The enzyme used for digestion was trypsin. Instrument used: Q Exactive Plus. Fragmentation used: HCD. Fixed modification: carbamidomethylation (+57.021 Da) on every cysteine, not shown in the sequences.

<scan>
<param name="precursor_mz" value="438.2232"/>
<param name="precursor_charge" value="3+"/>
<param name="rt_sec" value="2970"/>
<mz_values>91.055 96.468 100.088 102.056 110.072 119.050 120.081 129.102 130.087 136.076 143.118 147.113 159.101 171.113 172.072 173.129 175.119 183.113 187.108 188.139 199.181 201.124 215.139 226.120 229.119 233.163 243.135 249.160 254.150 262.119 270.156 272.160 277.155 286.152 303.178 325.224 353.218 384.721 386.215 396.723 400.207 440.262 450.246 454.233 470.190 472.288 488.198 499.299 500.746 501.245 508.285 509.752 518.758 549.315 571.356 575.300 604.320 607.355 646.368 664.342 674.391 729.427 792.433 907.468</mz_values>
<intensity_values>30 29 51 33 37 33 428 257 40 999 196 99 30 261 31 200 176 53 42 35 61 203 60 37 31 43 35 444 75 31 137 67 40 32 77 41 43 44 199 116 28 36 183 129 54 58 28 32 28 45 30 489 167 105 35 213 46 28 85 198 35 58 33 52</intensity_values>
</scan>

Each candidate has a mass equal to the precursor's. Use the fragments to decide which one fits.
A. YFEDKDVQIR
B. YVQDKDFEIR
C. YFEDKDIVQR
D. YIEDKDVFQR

Best fit: D
The number of matched b and y ions is 2 for A, 2 for B, 3 for C and 12 for D.

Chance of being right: 99%
Fragment ions: 102.056 [immonium E], 120.081 [immonium F], 136.076 [immonium Y], 175.119 [y1], 215.139 [int. IE-CO], 243.135 [int. IE], 249.160 [a2], 277.155 [b2], 286.152 [y2-NH3], 303.178 [y2], 396.723 [y6(2+)], 450.246 [y3], 454.233 [y7(2+)], 488.198 [int. EDKD], 509.752 [y8-H2O(2+)], 518.758 [y8(2+)], 549.315 [y4], 575.300 [y9(2+)], 664.342 [y5], 792.433 [y6], 907.468 [y7]